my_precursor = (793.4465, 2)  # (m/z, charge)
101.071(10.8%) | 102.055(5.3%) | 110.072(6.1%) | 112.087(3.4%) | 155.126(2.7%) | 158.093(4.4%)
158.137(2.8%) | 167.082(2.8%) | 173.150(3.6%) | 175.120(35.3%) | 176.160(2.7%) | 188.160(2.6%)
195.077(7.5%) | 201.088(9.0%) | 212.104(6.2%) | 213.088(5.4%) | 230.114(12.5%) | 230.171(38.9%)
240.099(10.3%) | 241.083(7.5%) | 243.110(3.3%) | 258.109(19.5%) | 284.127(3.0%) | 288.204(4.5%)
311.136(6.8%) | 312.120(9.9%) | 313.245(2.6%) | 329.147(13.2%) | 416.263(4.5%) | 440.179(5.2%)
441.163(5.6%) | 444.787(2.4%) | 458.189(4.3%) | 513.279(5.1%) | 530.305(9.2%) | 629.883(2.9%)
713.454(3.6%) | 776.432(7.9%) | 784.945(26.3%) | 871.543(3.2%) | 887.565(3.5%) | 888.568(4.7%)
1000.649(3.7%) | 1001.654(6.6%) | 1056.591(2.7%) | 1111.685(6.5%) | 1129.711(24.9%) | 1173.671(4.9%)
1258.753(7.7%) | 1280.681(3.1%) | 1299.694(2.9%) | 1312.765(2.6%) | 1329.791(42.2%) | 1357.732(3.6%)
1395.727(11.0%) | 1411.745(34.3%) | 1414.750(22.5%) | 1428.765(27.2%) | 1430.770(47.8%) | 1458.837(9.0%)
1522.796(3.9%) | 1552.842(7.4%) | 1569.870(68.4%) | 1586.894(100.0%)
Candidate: QEAEQLK[TMT6plex]NQIR, probability 99%
PTMs: a TMT 6/10/11-plex tag on K7 | Chemical formula: C64[13C]4H117N20[15N]O22 | Theoretical neutral mass: 1584.8787 Da | Cleavages seen: 9 of 10 | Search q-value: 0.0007
What each peak is: 175.12 = y1 | 288.20 = y2 | 416.26 = y3 | 530.31 = y4 | 887.57 = y5 | 1000.65 = y6 | 258.11 = b2 | 329.15 = b3 | 458.19 = b4 | 1056.59 = b7 | 158.09 = y1-NH3 | 513.28 = y4-NH3 | 1111.69 = y7-NH3 | 240.10 = b2-H2O | 241.08 = b2-NH3 | 311.14 = b3-H2O | 312.12 = b3-NH3 | 440.18 = b4-H2O | 441.16 = b4-NH3 | 1280.68 = b9-H2O | 101.07 = a1 | 230.11 = a2 | 713.45 = int QLK[TMT6plex]N | 102.06 = imm(E) | 112.09 = imm(R-NH3) | 230.17 = intact tag

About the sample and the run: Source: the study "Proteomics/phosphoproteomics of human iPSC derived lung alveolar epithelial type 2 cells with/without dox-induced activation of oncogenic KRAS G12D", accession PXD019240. This sample is of Homo sapiens origin. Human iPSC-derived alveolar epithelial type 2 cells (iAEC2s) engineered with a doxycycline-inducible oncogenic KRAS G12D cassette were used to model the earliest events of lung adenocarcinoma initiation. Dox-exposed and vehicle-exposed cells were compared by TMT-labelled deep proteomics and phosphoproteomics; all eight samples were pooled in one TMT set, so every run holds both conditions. Enzyme used for proteolysis: trypsin. Spectra were acquired on Q Exactive HF-X. Where isotope peaks gave a fragment's charge, it was converted to its singly charged m/z.